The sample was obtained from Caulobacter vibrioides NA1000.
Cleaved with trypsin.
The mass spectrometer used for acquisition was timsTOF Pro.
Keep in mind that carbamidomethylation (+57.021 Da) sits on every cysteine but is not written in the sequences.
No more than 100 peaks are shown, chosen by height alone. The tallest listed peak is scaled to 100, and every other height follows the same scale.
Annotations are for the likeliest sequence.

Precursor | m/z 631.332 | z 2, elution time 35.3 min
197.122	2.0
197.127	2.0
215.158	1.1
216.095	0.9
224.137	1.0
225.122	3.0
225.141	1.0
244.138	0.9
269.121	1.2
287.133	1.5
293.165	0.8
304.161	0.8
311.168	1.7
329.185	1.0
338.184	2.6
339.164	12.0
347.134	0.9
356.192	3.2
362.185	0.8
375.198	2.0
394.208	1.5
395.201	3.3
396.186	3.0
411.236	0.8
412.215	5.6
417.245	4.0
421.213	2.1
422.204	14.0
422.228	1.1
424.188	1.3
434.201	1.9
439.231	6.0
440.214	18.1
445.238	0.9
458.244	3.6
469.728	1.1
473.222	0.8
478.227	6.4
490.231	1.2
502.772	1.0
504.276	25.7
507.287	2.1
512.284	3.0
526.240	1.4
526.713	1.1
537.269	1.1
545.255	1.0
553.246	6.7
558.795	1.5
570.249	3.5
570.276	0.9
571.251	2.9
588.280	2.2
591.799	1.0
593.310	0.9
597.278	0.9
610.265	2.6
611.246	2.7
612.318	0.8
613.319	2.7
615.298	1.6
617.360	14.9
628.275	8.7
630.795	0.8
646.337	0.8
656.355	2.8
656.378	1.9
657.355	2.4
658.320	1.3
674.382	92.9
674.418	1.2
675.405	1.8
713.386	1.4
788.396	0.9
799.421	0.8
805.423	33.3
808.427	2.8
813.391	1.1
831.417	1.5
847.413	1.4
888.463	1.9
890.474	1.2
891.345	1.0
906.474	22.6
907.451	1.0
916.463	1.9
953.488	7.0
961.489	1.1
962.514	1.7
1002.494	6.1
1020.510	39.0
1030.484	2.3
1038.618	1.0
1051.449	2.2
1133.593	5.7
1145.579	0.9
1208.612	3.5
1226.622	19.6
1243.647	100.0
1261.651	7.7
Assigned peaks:
| m/z | ion |
|---|---|
| 304.161 | y2 +ER |
| 417.245 | y3 +L |
| 504.276 | y4 +S |
| 617.360 | y5 +L |
| 674.382 | y6 +G |
| 805.423 | y7 +M |
| 906.474 | y8 +T |
| 1020.510 | y9 +N |
| 1133.593 | y10 +L |
| 356.192 | b3 +QLN |
| 588.280 | b5 +TM |
| 287.133 | y2-NH3 |
| 329.185 | y6-NH3^2+ |
| 788.396 | y7-NH3 |
| 394.208 | y7-H2O^2+ |
| 888.463 | y8-H2O |
| 1002.494 | y9-H2O |
| 224.137 | b2-H2O |
| 225.122 | b2-NH3 |
| 338.184 | b3-H2O |
| 339.164 | b3-NH3 |
| 439.231 | b4-H2O |
| 440.214 | b4-NH3 |
| 628.275 | b6-NH3 |
| 1261.651 | p |
| 216.095 | NT internal |
Hits:
1. QLNTMGLSLER	very high
Elemental formula: C52H92N16O18S
Calculated monoisotopic mass: 1260.6496 Da
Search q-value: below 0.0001
From protein: Phosphoglucosamine mutase (glmM, B8GXK7)
Organism: Caulobacter vibrioides
Neutral mass: 1260.649 Da